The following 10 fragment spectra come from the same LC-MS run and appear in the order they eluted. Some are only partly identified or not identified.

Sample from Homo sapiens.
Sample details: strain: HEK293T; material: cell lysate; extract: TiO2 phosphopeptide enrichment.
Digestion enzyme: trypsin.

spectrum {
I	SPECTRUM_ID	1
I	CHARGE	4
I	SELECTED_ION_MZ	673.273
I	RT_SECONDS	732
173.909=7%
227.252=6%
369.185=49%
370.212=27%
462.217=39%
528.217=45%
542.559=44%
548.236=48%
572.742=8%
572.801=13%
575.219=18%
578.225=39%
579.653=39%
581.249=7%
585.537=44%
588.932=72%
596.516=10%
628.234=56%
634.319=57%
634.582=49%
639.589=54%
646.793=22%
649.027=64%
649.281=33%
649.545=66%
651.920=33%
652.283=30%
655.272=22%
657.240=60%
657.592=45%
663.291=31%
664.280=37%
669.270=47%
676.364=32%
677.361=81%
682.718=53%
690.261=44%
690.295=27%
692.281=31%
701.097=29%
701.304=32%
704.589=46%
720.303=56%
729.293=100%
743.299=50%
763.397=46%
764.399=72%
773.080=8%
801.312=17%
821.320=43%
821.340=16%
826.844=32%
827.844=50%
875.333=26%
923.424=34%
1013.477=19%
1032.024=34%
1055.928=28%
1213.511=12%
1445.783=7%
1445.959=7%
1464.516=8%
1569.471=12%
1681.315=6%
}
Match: HGPSSSHMHNTGADS(ph)PSC(cam)SNGVASTK
P(correct): 50%
Not ruled out: HGPSSSHMHNT(ph)GADSPSC(cam)SNGVASTK (10%)
Localization is not certain.
Matched peaks under the best match: 462.217 -> y9++ | 528.217 -> b10-NH3++ | 676.364 -> y7 | 690.295 -> b7 | 743.299 -> b15-H3PO4++ | 763.397 -> y8 | 801.312 -> y16-NH3++ | 821.340 -> b8 | 875.333 -> b17-H2O++ | 923.424 -> y9

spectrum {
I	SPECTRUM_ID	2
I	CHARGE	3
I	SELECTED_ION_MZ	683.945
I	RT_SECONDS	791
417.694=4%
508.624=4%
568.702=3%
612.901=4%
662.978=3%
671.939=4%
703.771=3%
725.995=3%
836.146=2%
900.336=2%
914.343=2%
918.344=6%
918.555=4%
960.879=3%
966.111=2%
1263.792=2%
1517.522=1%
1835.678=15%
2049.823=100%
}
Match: TLYEHY(ph)SGGESHNSSSSK
P(correct): 20%
Not ruled out: TLYEHYSGGESHNS(ph)SSSK (5%); TLYEHYSGGESHNSS(ph)SSK (5%); TLYEHYSGGESHNSSSS(ph)K (5%)
Localization is not certain.
Matched peaks under the best match: 703.771 -> y13++ | 900.336 -> b16-NH3++ | 918.344 -> y16++ | 1835.678 -> y16 | 2049.823 -> precursor

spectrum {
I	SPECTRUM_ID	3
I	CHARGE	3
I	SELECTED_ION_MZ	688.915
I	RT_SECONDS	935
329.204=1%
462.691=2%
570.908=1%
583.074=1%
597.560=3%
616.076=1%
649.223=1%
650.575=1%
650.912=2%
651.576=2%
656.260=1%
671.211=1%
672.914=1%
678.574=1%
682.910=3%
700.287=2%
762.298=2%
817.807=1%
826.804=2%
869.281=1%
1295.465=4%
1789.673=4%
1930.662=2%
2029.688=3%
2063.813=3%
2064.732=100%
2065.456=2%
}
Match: DC(cam)HEEVY(ph)AGSHQY(ph)PGR
P(correct): 90%
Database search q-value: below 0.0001
Matched peaks: 462.691 -> y7++ | 650.575 -> y15+++ | 650.912 -> y15+++ isotope | 656.260 -> precursor-H3PO4+++ | 671.211 -> b5 | 682.910 -> precursor-H2O+++ | 700.287 -> y5 | 762.298 -> y12++ | 817.807 -> y13-H2O++ | 826.804 -> y13++ | 1295.465 -> y10 | 1789.673 -> y14 | 2064.732 -> precursor

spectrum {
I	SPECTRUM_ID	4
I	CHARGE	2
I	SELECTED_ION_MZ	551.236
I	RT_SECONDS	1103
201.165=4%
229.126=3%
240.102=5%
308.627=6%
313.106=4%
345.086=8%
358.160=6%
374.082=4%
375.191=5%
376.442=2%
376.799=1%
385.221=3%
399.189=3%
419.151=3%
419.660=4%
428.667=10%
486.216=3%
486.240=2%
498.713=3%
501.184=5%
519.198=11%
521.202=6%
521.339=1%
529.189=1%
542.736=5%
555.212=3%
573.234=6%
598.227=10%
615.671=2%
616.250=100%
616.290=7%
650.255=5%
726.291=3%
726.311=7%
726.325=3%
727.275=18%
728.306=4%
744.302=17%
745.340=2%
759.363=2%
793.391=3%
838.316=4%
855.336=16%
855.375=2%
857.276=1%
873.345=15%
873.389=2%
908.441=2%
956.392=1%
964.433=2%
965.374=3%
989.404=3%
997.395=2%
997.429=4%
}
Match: DLEQPTY(ph)R
P(correct): 99%
Matched peaks: 308.627 -> y4++ | 345.086 -> int TY(ph) | 358.160 -> b3 | 428.667 -> y6-NH3++ | 486.216 -> b4 | 501.184 -> y3-H2O | 519.198 -> y3 | 598.227 -> y4-H2O | 616.250 -> y4 | 726.291 -> y5-H2O | 727.275 -> y5-NH3 | 744.302 -> y5 | 855.336 -> y6-H2O | 873.345 -> y6

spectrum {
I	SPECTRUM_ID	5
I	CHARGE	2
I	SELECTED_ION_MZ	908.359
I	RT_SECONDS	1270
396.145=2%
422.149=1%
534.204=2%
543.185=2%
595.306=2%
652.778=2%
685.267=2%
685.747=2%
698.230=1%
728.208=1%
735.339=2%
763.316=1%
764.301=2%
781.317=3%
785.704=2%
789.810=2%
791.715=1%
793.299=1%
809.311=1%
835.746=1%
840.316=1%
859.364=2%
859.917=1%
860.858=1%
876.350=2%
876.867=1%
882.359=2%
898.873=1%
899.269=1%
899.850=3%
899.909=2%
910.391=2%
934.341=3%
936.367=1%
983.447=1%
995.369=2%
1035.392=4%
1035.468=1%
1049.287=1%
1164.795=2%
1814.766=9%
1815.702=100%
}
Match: TPM(ox)YGSQTPMYGSGS(ph)R
P(correct): 45%
Not ruled out: TPM(ox)YGSQTPMYGS(ph)GSR (40%); TPM(ox)YGSQTPMY(ph)GSGSR (5%)
Localization is not certain.
Matched peaks under the best match: 543.185 -> y5 | 763.316 -> b7-H2O | 764.301 -> b7-NH3 | 781.317 -> b7 | 809.311 -> y14++ | 859.364 -> precursor-H3PO4++ | 876.350 -> precursor-CH4SO++ | 882.359 -> b8 | 899.850 -> precursor-NH3++ | 934.341 -> y8 | 1035.392 -> y9 | 1815.702 -> precursor

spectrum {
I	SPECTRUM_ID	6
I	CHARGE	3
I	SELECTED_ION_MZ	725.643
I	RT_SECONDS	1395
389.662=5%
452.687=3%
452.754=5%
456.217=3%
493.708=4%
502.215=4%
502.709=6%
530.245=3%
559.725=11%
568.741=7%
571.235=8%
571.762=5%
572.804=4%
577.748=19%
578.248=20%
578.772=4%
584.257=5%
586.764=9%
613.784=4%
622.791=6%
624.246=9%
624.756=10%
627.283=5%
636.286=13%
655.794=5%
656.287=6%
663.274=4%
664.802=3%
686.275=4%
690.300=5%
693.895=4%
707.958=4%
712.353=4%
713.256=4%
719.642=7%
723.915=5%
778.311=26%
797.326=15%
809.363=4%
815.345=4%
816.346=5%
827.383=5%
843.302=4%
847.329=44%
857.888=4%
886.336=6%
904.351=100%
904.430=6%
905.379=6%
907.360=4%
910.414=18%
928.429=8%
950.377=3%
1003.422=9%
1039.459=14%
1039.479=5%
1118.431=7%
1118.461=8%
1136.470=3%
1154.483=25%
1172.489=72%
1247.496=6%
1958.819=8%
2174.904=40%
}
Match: Y(ph)MDTSLIDVDVQPT(ph)YVR
P(correct): 25%
Not ruled out: Y(ph)MDTSLIDVDVQPTY(ph)VR (10%); YSDEQLNSGRQSPS(ph)QNER (5%); YMDTS(ph)LIDVDVQPTY(ph)VR (5%)
Matched peaks under the best match: 578.772 -> y9++ | 627.283 -> y10-H2O++ | 636.286 -> y10++ | 719.642 -> precursor-H2O+++ | 886.336 -> b7-H2O | 904.351 -> b7 | 1039.459 -> y8-H2O | 1118.461 -> b9 | 2174.904 -> precursor

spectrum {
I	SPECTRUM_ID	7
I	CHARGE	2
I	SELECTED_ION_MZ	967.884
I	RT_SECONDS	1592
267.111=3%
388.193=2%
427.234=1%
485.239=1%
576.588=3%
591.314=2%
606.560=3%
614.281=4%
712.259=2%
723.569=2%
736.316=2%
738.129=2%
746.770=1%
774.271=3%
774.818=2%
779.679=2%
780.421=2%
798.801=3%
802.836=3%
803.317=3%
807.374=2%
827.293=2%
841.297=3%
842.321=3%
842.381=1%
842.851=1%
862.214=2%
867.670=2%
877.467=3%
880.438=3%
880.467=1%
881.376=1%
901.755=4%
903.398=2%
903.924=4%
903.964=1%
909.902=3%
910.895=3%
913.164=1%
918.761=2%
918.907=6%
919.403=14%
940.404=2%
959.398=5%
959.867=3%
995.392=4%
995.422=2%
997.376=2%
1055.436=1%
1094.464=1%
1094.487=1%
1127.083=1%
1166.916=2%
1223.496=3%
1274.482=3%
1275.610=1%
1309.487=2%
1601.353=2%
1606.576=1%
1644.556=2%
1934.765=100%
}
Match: AGSIS(ph)SEEVDGSQGNMMR
P(correct): 45%
Not ruled out: AGSISS(ph)EEVDGSQGNMMR (40%)
Localization is not certain.
Matched peaks under the best match: 485.239 -> b6-H3PO4 | 614.281 -> b7-H3PO4 | 712.259 -> b7 | 736.316 -> y6 | 841.297 -> b8 | 842.381 -> b9-H3PO4 | 918.907 -> precursor-H3PO4++ | 995.392 -> y9 | 1094.464 -> y10 | 1223.496 -> y11 | 1309.487 -> b13-H2O | 1606.576 -> y14

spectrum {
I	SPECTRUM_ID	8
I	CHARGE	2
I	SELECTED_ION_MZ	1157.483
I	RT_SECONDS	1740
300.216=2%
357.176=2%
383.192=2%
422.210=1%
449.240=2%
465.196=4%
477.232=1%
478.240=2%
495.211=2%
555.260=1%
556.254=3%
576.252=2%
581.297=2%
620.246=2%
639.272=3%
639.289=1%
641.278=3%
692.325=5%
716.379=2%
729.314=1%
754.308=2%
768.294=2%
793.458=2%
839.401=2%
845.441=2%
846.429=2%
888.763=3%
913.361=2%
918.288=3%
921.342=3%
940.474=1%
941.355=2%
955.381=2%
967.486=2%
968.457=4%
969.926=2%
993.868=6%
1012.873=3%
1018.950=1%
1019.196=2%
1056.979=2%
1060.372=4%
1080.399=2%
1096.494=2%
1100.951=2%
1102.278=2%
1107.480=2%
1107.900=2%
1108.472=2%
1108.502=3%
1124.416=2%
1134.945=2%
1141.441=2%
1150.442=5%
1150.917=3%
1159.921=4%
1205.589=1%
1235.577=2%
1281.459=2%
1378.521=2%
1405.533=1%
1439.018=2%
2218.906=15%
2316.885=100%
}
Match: VSITSEVESTSNS(ph)PSSSS(ph)LQK
P(correct): 50%
Not ruled out: VSITSEVESTSNS(ph)PSSS(ph)SLQK (10%); VSITSEVESTSNS(ph)PSS(ph)SSLQK (10%); VSITSEVESTSNSPS(ph)SSS(ph)LQK (10%)
Localization is not certain.
Matched peaks under the best match: 555.260 -> y4 | 716.379 -> b7 | 729.314 -> y6 | 845.441 -> b8 | 1080.399 -> y9 | 1108.502 -> precursor-H3PO4++ | 1281.459 -> y11

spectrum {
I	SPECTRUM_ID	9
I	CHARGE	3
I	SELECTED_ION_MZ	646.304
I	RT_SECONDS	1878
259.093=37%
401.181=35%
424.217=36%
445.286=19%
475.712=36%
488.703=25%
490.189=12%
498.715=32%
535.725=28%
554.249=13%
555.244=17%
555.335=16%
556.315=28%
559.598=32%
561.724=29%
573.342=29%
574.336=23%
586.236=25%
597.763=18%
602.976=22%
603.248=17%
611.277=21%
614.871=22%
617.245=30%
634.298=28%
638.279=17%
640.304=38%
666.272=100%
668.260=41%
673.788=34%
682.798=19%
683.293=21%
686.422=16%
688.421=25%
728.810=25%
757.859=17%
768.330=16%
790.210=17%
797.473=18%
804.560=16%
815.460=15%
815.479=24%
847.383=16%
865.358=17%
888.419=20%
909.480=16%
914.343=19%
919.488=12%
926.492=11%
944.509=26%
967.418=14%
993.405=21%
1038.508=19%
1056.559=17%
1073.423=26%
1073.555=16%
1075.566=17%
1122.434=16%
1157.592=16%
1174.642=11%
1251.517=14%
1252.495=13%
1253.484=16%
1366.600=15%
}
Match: HATIY(ph)PTEEELQAVQK
P(correct): 90%
Matched peaks: 445.286 -> y4 | 556.315 -> y5-NH3 | 561.724 -> b9++ | 573.342 -> y5 | 586.236 -> int PTEEE | 617.245 -> b10-H2O++ | 640.304 -> precursor-H2O+++ | 666.272 -> b5 | 673.788 -> b11-H2O++ | 682.798 -> b11++ | 683.293 -> b11++ isotope | 686.422 -> y6 | 757.859 -> y12++ | 815.460 -> y7 | 926.492 -> y8-H2O | 944.509 -> y8 | 993.405 -> b8 | 1073.555 -> y9 | 1122.434 -> b9 | 1157.592 -> y10-NH3 | 1251.517 -> b10

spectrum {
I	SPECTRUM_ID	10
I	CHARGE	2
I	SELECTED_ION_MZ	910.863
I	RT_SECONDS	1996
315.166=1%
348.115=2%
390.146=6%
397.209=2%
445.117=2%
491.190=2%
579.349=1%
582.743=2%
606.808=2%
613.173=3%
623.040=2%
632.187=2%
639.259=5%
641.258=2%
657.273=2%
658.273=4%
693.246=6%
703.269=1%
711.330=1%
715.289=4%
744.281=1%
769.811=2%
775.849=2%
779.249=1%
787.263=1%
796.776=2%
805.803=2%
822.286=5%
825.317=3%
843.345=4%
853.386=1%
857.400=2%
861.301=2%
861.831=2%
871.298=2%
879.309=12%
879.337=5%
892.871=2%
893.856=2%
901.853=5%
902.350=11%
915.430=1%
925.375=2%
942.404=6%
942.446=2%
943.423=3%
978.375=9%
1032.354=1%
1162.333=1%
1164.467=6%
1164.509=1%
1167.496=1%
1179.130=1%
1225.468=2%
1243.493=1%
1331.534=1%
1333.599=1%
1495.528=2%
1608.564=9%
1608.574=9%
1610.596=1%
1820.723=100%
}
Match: VLNSY(ph)WVGEDSTY(ph)K
P(correct): 98%
Matched peaks: 315.166 -> int LNS | 390.146 -> y2 | 397.209 -> b4-NH3 | 491.190 -> y3 | 582.743 -> y9++ | 639.259 -> b5-H2O | 657.273 -> b5 | 693.246 -> y5 | 822.286 -> y6 | 825.317 -> b6-H2O | 843.345 -> b6 | 861.301 -> y7-H2O | 879.309 -> y7 | 901.853 -> precursor-H2O++ | 902.350 -> precursor-NH3++ | 925.375 -> b7-NH3 | 942.404 -> b7 | 978.375 -> y8 | 1164.467 -> y9 | 1243.493 -> b10 | 1608.564 -> y12 | 1820.723 -> precursor